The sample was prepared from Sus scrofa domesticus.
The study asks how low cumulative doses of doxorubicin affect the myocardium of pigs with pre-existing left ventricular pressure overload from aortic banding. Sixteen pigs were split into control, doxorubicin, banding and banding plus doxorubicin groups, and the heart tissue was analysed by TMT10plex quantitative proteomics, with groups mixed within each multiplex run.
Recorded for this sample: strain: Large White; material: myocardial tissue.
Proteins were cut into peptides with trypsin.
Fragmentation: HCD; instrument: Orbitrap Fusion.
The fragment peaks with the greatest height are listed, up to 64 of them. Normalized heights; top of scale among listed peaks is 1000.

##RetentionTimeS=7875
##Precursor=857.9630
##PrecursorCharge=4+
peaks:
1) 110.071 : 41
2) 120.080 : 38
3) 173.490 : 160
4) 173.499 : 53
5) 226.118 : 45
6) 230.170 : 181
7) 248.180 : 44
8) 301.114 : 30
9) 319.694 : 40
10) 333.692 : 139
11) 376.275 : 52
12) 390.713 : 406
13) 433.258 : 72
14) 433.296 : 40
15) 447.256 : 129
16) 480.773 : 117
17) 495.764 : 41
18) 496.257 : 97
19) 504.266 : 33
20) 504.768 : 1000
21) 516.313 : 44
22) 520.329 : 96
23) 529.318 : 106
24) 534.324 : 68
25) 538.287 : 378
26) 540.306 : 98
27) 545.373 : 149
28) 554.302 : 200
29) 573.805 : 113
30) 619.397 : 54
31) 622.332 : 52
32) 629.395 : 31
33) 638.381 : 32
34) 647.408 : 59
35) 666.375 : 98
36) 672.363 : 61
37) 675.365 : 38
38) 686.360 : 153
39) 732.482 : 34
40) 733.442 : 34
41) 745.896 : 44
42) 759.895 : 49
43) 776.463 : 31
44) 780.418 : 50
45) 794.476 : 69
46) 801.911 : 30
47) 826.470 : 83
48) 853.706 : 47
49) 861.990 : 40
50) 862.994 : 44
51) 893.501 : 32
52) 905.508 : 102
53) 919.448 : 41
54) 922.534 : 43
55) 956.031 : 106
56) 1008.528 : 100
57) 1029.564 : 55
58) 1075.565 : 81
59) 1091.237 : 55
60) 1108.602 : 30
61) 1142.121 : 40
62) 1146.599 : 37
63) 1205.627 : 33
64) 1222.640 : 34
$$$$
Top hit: (+229.16)-EK(+229.16)EDDAPQFTSAGENFDK(+229.16)LVSGK(+229.16)
Posterior probability: 99%
Monoisotopic mass: 3427.8283 Da; Precursor mass error: -1.6 ppm; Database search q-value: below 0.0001
Peak annotations:
b5(2+): 538.287
cleaved tag: 230.170
b8(2+): 686.360
y6(2+): 545.373
b4(2+): 480.773
b6(2+): 573.805
y14(2+): 956.031
y13(2+): 905.508
y3: 520.329
y11(2+): 826.470
b5: 1075.565
y15(2+): 1029.564
y4: 619.397
b7(2+): 622.332
y1: 376.275
b9(2+): 759.895
precursor-17(4+): 853.706
y12(2+): 861.990
y2: 433.296
y17(2+): 1142.121
F immonium: 120.080
b6: 1146.599
y5: 732.482
y9(2+): 733.442
b10-17(2+): 801.911
internal GEN: 301.114